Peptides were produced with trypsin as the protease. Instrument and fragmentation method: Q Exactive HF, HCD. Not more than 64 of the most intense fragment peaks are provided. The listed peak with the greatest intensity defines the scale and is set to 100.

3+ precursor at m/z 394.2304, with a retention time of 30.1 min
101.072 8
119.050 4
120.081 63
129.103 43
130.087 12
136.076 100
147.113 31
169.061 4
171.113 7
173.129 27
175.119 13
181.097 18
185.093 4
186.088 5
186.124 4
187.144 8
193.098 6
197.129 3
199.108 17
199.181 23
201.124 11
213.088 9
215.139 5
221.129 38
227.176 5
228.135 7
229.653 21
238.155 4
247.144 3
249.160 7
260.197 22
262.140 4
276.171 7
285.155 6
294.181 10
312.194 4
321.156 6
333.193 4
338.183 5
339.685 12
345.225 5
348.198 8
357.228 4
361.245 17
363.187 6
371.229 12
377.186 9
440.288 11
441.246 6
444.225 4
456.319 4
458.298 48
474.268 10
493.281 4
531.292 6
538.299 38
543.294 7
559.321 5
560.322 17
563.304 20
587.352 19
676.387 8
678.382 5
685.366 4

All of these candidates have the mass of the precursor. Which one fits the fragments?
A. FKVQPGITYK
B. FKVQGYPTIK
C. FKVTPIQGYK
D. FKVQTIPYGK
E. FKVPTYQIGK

Candidate B. Matched b and y ions by option: 3 for A, 8 for B, 2 for C, 3 for D and 2 for E.

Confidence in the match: 0.99
Assigned peaks:
- 101.072: Imm-Q
- 120.081: Imm-F
- 129.103: y1-H2O
- 130.087: y1-NH3
- 136.076: Imm-Y
- 147.113: y1
- 171.113: int(PT-CO)
- 181.097: int(PT-H2O)
- 186.088: int(QG)
- 187.144: int(TI-CO)
- 197.129: int(TI-H2O)
- 199.108: int(PT)
- 215.139: int(TI)
- 228.135: int(VQ)
- 229.653: y4++
- 260.197: y2
- 276.171: b2
- 285.155: int(VQG)
- 294.181: int(PTI-H2O)
- 312.194: int(PTI)
- 357.228: b3-H2O
- 361.245: y3
- 440.288: y4-H2O
- 458.298: y4
- 543.294: b5-NH3
- 560.322: b5
- 678.382: y6